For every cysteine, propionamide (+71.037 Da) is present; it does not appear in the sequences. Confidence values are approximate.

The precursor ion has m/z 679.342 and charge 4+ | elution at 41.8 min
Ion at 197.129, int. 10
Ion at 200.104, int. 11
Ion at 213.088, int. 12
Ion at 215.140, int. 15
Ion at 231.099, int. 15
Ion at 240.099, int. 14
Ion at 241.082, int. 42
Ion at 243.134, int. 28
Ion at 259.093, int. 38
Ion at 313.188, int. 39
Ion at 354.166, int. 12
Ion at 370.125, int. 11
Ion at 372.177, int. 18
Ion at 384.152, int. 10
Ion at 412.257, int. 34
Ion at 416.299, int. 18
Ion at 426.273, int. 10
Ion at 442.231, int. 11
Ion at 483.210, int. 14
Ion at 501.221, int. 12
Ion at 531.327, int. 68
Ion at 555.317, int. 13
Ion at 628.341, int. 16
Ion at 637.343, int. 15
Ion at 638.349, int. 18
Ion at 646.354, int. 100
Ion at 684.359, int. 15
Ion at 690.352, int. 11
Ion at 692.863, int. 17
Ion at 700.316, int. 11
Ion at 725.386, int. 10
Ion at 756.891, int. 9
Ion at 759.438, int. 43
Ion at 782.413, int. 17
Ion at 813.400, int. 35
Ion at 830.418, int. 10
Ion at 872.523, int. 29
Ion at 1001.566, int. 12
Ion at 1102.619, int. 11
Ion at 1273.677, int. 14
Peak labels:
| m/z | ion |
|---|---|
| 416.299 | y3+ +RLK |
| 531.327 | y4+ +D |
| 646.354 | y5+ +N[Deamidated] |
| 759.438 | y6+ +I |
| 872.523 | y7+ +L |
| 1001.566 | y8+ +E |
| 1102.619 | y9+ +T |
| 1273.677 | y11+ +GN |
| 637.343 | y11++ |
| 830.418 | y14++ +EEQ |
| 313.188 | b3+ +IAQ |
| 426.273 | b4+ +L |
| 555.317 | b5+ +E |
| 684.359 | b6+ +E |
| 813.400 | b7+ +E |
| 628.341 | y5-H2O+ |
| 692.863 | y12-NH3++ |
| 756.891 | y13-H2O++ |
| 200.104 | internal AQ |
| 213.088 | internal TE-H2O |
| 215.140 | internal LE-CO |
| 231.099 | internal TE |
| 241.082 | internal EE-H2O |
| 243.134 | internal LE |
| 259.093 | internal EE |
| 354.166 | internal LEE-H2O |
| 372.177 | internal LEE |
| 442.231 | internal AQLE |
| 501.221 | internal LEEE |
Interpretation: IAQLEEELEEEQGNTELIN[Deamidated]DRLK (almost certain, 99%)
Explained intensity: 81%
Bonds covered: 14 of 22
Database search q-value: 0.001
From protein: Myosin-9 (MYH9, P35579)
Residues: 1731-1753

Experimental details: The sample comes from Homo sapiens. Sample details: material: primary hepatic stellate cells; treatment: recombinant His-tagged TSG-6; time: 2 h; extract: anti-His tag co-immunoprecipitation. The proteins had been digested by trypsin. The measurements used Orbitrap Fusion as the mass spectrometer and HCD for fragmentation.